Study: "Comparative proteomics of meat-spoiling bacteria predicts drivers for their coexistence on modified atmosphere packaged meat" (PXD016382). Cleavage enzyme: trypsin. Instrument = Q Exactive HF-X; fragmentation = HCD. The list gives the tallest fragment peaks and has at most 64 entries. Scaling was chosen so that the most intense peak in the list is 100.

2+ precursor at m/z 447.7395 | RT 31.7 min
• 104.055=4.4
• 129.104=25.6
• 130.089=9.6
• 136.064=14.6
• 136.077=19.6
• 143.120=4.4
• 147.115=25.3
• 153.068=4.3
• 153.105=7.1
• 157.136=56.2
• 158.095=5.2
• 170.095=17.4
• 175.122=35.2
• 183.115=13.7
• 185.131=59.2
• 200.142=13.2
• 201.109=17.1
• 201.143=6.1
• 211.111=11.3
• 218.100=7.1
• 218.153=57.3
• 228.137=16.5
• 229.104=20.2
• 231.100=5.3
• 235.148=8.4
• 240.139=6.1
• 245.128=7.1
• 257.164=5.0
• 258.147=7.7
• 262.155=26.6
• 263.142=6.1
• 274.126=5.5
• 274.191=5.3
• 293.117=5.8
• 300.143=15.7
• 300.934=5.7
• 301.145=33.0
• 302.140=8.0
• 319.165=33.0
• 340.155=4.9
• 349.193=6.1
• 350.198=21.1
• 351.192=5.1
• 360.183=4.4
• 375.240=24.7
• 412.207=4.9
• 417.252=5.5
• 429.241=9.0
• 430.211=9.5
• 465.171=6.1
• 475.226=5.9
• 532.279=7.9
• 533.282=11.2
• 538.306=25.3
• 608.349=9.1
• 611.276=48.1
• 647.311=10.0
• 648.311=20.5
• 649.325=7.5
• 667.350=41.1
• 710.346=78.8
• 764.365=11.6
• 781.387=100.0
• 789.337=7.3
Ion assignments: y_1-H2O+ 129.104; y_1-NH3+ 130.089; imm(Y) 136.077; y_1+ 147.115; a_2+ 157.136; b_2+ 185.131; int(VY-CO) 235.148; int(VY) 263.142; int(YE) 293.117; y_3-NH3+ 302.140; y_3+ 319.165; int(YEGD) 465.171; y_5+ 611.276; y_6+ 710.346; y_7+ 781.387
First choice: IAVYEGDK 85%
Modified residues: none; Chemical formula: C40H63N9O14; Precursor error: +16.8 ppm; Explained intensity: 44%; Protein: Probable butyrate kinase (buk, A0A1D2L7A5); Protein positions: 17-24; Neutral mass: 893.464 Da